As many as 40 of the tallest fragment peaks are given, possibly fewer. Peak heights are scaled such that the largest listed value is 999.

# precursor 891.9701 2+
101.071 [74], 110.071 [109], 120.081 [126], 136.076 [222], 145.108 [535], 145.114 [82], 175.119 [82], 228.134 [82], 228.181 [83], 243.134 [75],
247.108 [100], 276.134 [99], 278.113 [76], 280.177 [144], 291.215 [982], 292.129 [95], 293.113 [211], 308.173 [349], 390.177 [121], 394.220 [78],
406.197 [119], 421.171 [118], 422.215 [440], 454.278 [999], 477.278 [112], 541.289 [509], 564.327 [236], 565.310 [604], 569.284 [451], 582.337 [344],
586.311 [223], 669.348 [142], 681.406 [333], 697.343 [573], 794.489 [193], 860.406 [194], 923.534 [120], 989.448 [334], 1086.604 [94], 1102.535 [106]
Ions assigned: {"101.071": "imm Q", "120.081": "imm F", "136.076": "imm Y", "145.108": "cleaved tag", "228.134": "internal VQ", "243.134": "internal EL", "276.134": "internal FQ", "280.177": "a1", "291.215": "y1", "292.129": "internal QY", "293.113": "internal YE", "308.173": "b1", "390.177": "internal NFQ", "394.220": "a2", "406.197": "internal YEL", "421.171": "internal QYE", "422.215": "b2", "454.278": "y2", "541.289": "a3", "564.327": "y3-H2O", "565.310": "y3-NH3", "569.284": "b3", "582.337": "y3", "669.348": "a4", "681.406": "y4", "697.343": "b4", "794.489": "y5", "860.406": "b5", "923.534": "y6", "989.448": "b6", "1086.604": "y7", "1102.535": "b7"}
Assignment: (itraq4)-YNFQYELVQYK(itraq4) (99%)
Elemental formula: C80[13C]6H123N17[15N]2O22
Calculated monoisotopic mass: 1781.9232 Da
Precursor error: +1.4 ppm
Bonds covered: 10 of 10
Protein: UDP-glucose:glycoprotein glucosyltransferase 1 (Uggt1, Q6P5E4)
Protein's organism: Mus musculus
Measured neutral mass: 1781.926 Da
Order not shown by the fragments: none

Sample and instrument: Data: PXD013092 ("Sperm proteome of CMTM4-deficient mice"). The sample was prepared from Mus musculus. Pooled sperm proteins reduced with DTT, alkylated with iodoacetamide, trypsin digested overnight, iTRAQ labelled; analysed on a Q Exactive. Sample conditions: material: sperm; itraq mix: Cmtm4 knockout and wild type. Protease used: trypsin. MS instrument: Q Exactive.